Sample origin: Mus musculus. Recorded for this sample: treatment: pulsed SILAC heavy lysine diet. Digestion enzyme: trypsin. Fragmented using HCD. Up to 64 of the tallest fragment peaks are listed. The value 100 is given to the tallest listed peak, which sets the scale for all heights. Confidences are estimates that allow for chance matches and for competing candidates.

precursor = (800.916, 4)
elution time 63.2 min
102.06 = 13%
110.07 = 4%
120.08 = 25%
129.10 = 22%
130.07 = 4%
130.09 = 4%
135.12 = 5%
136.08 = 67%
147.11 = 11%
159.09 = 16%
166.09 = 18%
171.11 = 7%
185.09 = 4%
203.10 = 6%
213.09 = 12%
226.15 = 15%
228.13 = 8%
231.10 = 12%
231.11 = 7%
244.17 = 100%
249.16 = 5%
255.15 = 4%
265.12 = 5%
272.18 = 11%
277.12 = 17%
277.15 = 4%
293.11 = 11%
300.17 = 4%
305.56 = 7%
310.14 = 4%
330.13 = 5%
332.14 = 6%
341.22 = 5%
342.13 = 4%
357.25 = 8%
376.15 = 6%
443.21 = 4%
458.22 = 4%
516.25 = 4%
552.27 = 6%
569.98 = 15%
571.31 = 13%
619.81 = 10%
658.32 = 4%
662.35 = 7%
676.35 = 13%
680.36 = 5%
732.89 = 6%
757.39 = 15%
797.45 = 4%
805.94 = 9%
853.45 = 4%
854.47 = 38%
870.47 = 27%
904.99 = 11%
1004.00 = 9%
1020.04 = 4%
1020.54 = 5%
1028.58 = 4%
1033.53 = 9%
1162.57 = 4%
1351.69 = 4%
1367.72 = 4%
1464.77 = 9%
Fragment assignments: 147.11: y1 +K | 244.17: y2 +P | 357.25: y3 +I | 1028.58: y9 | 805.94: y14(2+) | 854.47: y15(2+) +P | 569.98: y15(3+) | 904.99: y16(2+) +T | 1020.04: y18(2+) +TE | 680.36: y18(3+) | 300.17: b2 +WL | 658.32: b5 +KDD | 757.39: b6 +V | 870.47: b7 +L | 1033.53: b8 +Y | 1162.57: b9 +E | 129.10: y1-18 | 130.09: y1-17 | 226.15: y2-18 | 272.18: a2 | 185.09: PD-28 internal | 203.10: ET-28 internal | 213.09: PD internal | 231.10: ET internal | 249.16: LY-28 internal | 265.12: YE-28 internal | 277.15: LY internal | 293.11: YE internal | 310.14: PPD internal | 330.13: DDV internal | 332.14: TET internal | 443.21: DDVL internal | 458.22: KDDV internal | 516.25: C(+57.02)ELL internal | 552.27: PPDLE internal | 102.06: imm(E) | 136.08: imm(Y) | 159.09: imm(W) | 1020.54: y18(2+) isotope
Candidate peptides:
  WLKDDVLYETETPPDLEKGVC(+57.02)ELLIPK [99%]
Modified residues: carbamidomethylation on C21; Chemical formula: C146H230N32O46S; Calculated mass: 3199.6363 Da; Share of listed intensity explained: 72%; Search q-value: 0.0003; Source protein: Myomesin 2 (Myom2, Q14BI5); Position in protein: 1163-1189; Protein's organism: Mus musculus